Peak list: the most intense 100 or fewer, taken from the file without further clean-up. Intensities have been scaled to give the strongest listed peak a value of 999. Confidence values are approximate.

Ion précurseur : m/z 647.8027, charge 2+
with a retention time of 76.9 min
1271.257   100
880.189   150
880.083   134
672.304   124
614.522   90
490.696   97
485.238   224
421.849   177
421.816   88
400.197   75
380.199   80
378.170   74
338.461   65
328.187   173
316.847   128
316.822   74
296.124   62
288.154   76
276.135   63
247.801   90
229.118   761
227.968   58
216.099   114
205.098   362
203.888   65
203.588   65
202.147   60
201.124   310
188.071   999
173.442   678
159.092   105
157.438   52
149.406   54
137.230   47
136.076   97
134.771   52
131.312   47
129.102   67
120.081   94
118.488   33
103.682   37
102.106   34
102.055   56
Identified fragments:
| m/z | ion |
|---|---|
| 205.098 | y1+ +W |
| 276.135 | y2+ +A |
| 229.118 | b2+ +VE |
| 328.187 | b3+ +V |
| 672.304 | y6-NH3+ |
| 201.124 | a2+ |
| 485.238 | int. PTTNA |
| 102.055 | E immonium |
| 136.076 | Y immonium |
| 159.092 | W immonium |
Match: VEVYDPTTNAW, probability 90%
Modifications: none
Chemical formula: C59H83N13O20
Monoisotopic mass: 1293.5877 Da
Intensity explained: 36%
Backbone bonds with an ion: 4 of 10
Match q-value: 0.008
Taxon: Homo sapiens
Observed mass: 1293.591 Da
Order taken from the database: V1-E2, Y4-N9

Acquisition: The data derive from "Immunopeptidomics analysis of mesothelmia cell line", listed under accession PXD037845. Source organism: Homo sapiens. Proteolytic digestion was not part of the sample preparation. Acquisition was done on Orbitrap Fusion.